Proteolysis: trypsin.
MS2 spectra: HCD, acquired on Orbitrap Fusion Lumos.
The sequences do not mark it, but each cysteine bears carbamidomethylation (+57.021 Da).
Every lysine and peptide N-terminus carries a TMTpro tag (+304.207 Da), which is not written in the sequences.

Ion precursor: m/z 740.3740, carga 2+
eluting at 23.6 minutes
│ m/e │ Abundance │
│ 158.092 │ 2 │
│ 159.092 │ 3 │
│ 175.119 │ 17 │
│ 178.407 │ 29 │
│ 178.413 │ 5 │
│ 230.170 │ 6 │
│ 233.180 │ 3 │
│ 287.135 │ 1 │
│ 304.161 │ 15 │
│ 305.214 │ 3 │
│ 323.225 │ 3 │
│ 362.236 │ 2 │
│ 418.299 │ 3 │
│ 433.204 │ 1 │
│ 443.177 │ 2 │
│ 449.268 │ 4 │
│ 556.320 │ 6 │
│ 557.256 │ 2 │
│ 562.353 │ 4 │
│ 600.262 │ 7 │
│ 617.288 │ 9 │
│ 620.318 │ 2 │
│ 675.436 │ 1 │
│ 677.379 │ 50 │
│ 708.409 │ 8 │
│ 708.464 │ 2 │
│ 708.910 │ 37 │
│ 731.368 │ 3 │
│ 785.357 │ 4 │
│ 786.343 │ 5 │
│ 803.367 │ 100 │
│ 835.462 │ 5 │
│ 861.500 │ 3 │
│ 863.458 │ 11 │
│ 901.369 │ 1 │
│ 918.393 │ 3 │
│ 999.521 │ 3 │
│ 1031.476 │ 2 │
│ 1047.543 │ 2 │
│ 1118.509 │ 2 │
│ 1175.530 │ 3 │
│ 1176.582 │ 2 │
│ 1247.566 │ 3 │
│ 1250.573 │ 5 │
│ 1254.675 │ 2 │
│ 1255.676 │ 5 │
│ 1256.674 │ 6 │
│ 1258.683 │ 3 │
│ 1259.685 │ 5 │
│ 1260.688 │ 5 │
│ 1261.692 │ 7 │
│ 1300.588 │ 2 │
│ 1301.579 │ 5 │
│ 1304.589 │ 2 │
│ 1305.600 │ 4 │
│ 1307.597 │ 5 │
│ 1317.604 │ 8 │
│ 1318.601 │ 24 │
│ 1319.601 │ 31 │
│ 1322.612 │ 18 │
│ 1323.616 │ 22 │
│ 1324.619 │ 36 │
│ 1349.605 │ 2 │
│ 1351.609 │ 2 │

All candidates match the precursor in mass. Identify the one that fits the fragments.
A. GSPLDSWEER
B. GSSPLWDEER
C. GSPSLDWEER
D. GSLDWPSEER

GSLDWPSEER, labeled D. b and y ion matches: 9 for A, 9 for B, 9 for C and 15 for D.

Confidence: almost certain, 99%
Assigned peaks:
| m/z | ion |
|---|---|
| 158.092 | y1-NH3 |
| 159.092 | imm W |
| 175.119 | y1 |
| 287.135 | y2-NH3 |
| 304.161 | y2 |
| 305.214 | tag ion |
| 362.236 | b1 |
| 433.204 | y3 |
| 443.177 | int. PSEE |
| 449.268 | b2 |
| 562.353 | b3 |
| 600.262 | y5-NH3 |
| 617.288 | y5 |
| 677.379 | b4 |
| 731.368 | precursor-H2O^2+ |
| 785.357 | y6-H2O |
| 786.343 | y6-NH3 |
| 803.367 | y6 |
| 835.462 | a5 |
| 863.458 | b5 |
| 901.369 | y7-NH3 |
| 918.393 | y7 |
| 1031.476 | y8 |
| 1047.543 | b7 |
| 1118.509 | y9 |
| 1176.582 | b8 |